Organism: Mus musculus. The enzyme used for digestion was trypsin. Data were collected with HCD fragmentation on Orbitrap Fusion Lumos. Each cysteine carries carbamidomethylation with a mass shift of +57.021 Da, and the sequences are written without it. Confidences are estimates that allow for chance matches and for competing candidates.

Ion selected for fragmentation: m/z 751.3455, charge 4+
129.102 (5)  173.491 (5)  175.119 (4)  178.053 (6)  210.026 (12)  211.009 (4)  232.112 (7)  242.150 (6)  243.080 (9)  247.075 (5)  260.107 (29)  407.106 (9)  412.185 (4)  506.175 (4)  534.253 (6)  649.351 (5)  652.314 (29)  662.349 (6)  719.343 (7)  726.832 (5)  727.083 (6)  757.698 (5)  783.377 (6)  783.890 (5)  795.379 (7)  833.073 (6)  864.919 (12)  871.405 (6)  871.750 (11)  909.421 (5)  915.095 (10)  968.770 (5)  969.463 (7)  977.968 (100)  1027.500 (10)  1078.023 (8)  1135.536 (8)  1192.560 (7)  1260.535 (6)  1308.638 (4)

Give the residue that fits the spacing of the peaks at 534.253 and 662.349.
A gap of 128.096 fits lysine (K), residue mass 128.095.

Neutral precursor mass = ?
M = (m/z − 1.00728) × 4 = 3001.353 Da.

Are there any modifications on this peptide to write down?
None to report.

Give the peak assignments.
  977.968 y16++
  260.107 b2
  652.314 y16+++
  864.919 y14++
  1027.500 y17++
  915.095 y23+++
  407.106 int CMD
  1135.536 y19++
  1078.023 y18++
  1192.560 y20++
  969.463 y16-NH3++
  719.343 y12++
  232.112 a2
  795.379 y20+++
  662.349 y5
  534.253 y4
  871.405 y22+++
  833.073 y21+++
  247.075 int MD
  506.175 b4
  175.119 y1
  1308.638 y11

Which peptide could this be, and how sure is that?
1) VCMDLNDTVPEYKETTEESVKETER, probability 99%

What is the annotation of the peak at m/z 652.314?
For m/z 652.314, the assignment is y16+++: the last 16 residues (PEYKETTEESVKETER), charge 3+.

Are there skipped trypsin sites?
2, after K13 and K21.

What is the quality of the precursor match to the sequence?
Using the theoretical m/z of 751.3456, one obtains an error of -0.1 ppm.